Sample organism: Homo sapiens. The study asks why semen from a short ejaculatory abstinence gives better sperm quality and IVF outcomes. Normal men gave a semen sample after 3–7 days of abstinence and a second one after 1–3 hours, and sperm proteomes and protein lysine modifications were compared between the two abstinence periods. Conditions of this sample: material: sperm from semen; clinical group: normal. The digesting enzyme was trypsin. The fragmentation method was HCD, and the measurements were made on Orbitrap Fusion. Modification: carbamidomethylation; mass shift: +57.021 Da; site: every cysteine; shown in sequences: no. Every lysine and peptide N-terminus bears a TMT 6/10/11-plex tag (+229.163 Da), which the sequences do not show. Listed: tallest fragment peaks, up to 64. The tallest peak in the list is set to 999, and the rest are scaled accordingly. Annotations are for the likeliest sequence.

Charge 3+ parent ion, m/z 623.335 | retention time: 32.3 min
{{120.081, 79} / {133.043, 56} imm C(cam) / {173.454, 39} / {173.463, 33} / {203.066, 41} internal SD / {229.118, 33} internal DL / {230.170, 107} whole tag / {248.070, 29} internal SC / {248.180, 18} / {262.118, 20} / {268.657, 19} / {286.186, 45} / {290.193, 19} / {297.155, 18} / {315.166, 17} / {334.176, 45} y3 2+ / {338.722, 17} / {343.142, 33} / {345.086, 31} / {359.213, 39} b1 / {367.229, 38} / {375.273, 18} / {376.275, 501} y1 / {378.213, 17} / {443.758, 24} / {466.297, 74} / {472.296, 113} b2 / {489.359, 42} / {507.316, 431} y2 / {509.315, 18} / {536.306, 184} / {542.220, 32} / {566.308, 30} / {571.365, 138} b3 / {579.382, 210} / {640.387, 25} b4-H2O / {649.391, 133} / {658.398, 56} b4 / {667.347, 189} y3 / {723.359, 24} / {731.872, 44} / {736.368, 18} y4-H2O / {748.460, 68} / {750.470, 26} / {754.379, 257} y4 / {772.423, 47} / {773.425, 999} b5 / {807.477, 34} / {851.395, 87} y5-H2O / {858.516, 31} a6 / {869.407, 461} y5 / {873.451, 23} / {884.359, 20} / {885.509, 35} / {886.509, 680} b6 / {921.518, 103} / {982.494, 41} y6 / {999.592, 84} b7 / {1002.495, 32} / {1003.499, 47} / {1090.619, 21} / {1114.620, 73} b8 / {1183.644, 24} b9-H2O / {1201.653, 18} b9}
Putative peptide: EIVSDLIDSCMK [secure, 99%]
Modified residues: only the fixed ones; Molecular formula: C74[13C]8H140N16[15N]2O26S2; Calculated mass: 1866.9837 Da; Intensity explained: 73%; Protein match: A-kinase anchor protein 4 (AKAP4, Q5JQC9); Protein positions: 377-388; Taxon: Homo sapiens